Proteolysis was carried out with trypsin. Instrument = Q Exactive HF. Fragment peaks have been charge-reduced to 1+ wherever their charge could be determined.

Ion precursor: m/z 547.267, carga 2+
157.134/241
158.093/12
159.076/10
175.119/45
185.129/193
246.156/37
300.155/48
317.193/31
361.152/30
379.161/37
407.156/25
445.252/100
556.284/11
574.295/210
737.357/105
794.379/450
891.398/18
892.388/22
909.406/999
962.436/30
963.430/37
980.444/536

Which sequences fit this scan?
- IADGYEQAAR | near certain, 99%

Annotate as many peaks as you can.
175.119	y1
246.156	y2
317.193	y3
445.252	y4
574.295	y5
737.357	y6
794.379	y7
909.406	y8
980.444	y9
185.129	b2
300.155	b3
158.093	y1-NH3
556.284	y5-H2O
891.398	y8-H2O
892.388	y8-NH3
962.436	y9-H2O
157.134	a2
407.156	ADGY internal

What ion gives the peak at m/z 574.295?
For m/z 574.295, the assignment is y5: the last 5 residues (EQAAR), charge 1+.

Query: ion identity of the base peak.
You are looking at y8 at m/z 909.406, which corresponds to the last 8 residues (DGYEQAAR), charge 1+.

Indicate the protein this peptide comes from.
T-complex protein 1 subunit epsilon (Cct5, P80316), residues 133 to 142.

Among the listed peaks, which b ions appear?
b2 and b3.